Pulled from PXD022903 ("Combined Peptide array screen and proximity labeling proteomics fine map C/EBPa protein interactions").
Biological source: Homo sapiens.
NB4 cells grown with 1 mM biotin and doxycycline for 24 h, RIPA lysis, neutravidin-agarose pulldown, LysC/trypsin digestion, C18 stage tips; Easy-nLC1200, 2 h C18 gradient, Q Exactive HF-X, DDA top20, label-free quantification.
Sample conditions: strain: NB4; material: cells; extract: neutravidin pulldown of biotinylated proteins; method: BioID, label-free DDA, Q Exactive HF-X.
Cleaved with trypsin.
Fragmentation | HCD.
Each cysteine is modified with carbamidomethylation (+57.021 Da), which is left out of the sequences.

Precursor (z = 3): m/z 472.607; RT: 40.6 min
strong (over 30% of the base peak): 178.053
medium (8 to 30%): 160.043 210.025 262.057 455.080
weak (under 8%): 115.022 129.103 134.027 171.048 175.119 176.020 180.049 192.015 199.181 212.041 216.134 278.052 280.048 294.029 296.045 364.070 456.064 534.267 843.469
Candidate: ILMSKPVLSGGTGR - 60%
Neutral mass: 1414.799 Da
Ions assigned: y(1) (175.12) | y(6) (534.27) | y(9) (843.47) | a(2) (199.18)